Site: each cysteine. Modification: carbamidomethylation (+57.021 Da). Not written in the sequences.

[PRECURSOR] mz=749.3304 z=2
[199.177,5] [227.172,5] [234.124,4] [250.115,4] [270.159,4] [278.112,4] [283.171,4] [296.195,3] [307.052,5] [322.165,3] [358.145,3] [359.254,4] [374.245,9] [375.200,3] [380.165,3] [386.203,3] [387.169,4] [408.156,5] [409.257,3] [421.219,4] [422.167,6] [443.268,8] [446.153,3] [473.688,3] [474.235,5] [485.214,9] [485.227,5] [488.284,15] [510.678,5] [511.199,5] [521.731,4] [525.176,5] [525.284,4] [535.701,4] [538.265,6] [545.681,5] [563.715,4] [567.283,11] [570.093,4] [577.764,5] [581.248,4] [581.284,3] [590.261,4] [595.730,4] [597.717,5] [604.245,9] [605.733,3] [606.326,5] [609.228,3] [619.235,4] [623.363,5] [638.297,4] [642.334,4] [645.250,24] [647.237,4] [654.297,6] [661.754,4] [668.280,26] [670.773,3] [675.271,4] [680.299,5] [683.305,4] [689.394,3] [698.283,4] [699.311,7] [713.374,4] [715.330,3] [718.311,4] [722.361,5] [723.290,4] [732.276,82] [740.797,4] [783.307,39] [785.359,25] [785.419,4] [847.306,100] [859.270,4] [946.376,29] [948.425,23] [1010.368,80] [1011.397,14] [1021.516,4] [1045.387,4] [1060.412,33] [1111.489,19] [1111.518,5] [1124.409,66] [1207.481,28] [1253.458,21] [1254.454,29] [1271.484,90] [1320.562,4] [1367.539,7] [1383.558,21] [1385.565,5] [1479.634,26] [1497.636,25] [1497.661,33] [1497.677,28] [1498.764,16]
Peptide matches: {"LLFNYDSCYM(+15.99)R": "99%"}
Mods: oxidation on M10
Explained intensity: 61%
Cleavages seen: 7 of 10
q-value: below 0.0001
Neutral mass: 1496.646 Da
Order taken from the database: Y9-R11
Peak labels: 485.21 is y3 | 645.25 is y4 | 732.28 is y5 | 847.31 is y6 | 1010.37 is y7 | 1124.41 is y8 | 1271.48 is y9 | 227.17 is b2 | 374.25 is b3 | 488.28 is b4 | 421.22 is y3-CH4SO | 581.25 is y4-CH4SO | 668.28 is y5-CH4SO | 783.31 is y6-CH4SO | 946.38 is y7-CH4SO | 1060.41 is y8-CH4SO | 1207.48 is y9-CH4SO | 1253.46 is y9-H2O | 1254.45 is y9-NH3 | 1320.56 is y10-CH4SO | 1367.54 is y10-NH3 | 199.18 is a2 | 1497.64 is p | 278.11 is internal NY | 375.20 is internal LFN | 538.27 is internal LFNY

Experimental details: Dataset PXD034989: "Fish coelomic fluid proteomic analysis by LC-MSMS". Peptides were produced with trypsin as the protease. Instrument of acquisition: timsTOF Pro.